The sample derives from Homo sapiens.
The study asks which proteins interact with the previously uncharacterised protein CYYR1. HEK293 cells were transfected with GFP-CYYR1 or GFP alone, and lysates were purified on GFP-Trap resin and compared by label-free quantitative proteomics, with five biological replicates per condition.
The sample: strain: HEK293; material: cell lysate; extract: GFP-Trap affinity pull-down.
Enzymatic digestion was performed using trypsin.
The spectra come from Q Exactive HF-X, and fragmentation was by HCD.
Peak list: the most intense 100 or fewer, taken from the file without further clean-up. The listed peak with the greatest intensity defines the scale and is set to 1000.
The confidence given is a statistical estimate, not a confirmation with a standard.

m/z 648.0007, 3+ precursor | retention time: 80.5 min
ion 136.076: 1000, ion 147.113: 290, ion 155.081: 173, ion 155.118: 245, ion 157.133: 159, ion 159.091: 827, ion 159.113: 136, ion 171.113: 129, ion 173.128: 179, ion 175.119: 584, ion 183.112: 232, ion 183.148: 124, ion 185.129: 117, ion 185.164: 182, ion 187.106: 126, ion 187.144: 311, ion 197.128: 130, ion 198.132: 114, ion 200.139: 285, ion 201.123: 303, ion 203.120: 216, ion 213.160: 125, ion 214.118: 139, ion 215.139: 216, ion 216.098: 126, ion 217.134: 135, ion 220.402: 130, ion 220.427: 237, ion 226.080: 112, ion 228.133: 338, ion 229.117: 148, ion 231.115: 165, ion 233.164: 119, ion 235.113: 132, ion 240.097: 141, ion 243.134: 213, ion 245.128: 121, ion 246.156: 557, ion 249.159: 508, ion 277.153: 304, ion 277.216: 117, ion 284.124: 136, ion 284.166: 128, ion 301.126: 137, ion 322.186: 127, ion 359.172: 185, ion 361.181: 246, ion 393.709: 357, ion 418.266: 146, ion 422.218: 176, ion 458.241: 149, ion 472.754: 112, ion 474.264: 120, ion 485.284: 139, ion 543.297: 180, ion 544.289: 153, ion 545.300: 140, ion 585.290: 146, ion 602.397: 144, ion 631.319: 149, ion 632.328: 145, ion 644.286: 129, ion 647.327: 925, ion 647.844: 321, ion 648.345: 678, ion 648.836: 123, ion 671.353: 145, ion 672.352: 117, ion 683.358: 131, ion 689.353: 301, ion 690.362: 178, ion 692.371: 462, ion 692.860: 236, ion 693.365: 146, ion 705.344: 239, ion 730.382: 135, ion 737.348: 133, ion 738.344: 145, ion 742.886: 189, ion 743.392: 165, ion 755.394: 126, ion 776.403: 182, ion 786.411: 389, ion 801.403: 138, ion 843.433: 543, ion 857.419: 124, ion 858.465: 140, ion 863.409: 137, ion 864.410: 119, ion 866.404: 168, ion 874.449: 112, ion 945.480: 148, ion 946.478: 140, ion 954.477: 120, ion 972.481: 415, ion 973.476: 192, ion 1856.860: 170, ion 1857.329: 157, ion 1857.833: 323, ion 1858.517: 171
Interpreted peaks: immonium W 159.091, y1 175.119, a2 203.120, b2 231.115, int. EGP 284.124, b3 359.172, y7++ 393.709, y8++ 422.218, b4 458.241, y4 545.300, b6 671.353, b6 13C 672.352, y6 689.353, y6 13C 690.362, y13++ 742.886, y13++ 13C 743.392, y7 786.411, y8 843.433, b7 857.419, y9-H2O 954.477, y9 972.481, y9 13C 973.476
Peptide call: VMQVVNWLEGPGSEQLR (very high)
Modifications: none | Formula: C85H136N24O26S | Theoretical neutral mass: 1940.9778 Da | Bonds covered: 11 of 16 | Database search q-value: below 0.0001 | Protein match: SEC14 domain and spectrin repeat-containing protein 1 (SESTD1, Q86VW0) | Location: 281-297 | Protein's organism: Homo sapiens | Neutral mass: 1940.980 Da | Residues the ladder does not order: V1-M2, V5-N6, G12-S13, E14-L16